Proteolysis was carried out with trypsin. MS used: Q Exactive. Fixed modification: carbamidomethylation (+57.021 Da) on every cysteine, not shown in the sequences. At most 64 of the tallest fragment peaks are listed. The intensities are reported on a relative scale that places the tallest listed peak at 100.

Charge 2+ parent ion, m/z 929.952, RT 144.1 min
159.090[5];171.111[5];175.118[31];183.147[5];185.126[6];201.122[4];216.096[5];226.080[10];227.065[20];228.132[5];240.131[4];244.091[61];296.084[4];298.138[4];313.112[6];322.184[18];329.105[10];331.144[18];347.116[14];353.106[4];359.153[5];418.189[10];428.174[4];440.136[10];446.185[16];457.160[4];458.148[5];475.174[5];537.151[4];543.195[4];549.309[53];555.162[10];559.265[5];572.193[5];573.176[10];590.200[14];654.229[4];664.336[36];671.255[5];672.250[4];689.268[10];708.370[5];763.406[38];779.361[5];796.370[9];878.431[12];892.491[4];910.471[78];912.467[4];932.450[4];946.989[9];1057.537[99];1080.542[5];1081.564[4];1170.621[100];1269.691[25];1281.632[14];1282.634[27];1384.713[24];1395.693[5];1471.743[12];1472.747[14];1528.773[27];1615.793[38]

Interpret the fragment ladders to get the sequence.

A neutral mass of 1857.889 Da follows from the precursor at m/z 929.952 with charge 2+.

y ions: C-terminus first, starting mass water plus a proton (19.018):
y1 175.118: +156.100 = R
y2 322.184: +147.066 = F
y4 549.309: +227.125 = a gap that may be A + R, or L/I + N, or Q + V (this step gives no order)
y5 664.336: +115.027 = D
y6 763.406: +99.070 = V
y7 910.471: +147.065 = F
y8 1057.537: +147.066 = F
y9 1170.621: +113.084 = L/I
y10 1269.691: +99.070 = V
y11 1384.713: +115.022 = D
y12 1471.743: +87.030 = S
y13 1528.773: +57.030 = G
y14 1615.793: +87.020 = S
From: last y ion; to: whole peptide (MH+); difference: 243.10 = a gap that may be D + K, or D + Q, or E + N, or G + W (this step gives no order)

Series: b; read from: N-terminus; start: a proton (1.007):
b2 244.091: +243.084 = a gap that may be D + Q, or E + N, or G + W (this step gives no order)
b? 475.174: +231.083 = a gap that may be A + C(+57.02) (this step gives no order)
b? 590.200: +115.026 = D
b? 689.268: +99.068 = V

That gives [243.084]SGSDVLFFVD[227.125]FR; these steps do not settle the rest. Any L could be I.

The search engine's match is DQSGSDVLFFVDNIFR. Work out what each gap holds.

- DQ: calculated 243.086, observed 243.084
- NI: calculated 227.127, observed 227.125
Whole peptide: calculated 1857.890 Da, measured 1857.889.

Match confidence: 99%
Labelled peaks:
175.118: y1
216.096: a2
226.080: b2-H2O
227.065: b2-NH3
228.132: int. NI
244.091: b2
313.112: b3-H2O
322.184: y2
347.116: int. SGSD
359.153: int. GSDV
457.160: b5-H2O
458.148: b5-NH3
475.174: b5
549.309: y4
572.193: b6-H2O
573.176: b6-NH3
590.200: b6
664.336: y5
671.255: b7-H2O
689.268: b7
763.406: y6
910.471: y7
1057.537: y8
1170.621: y9
1269.691: y10
1384.713: y11
1471.743: y12
1472.747: y12 isotope
1528.773: y13
1615.793: y14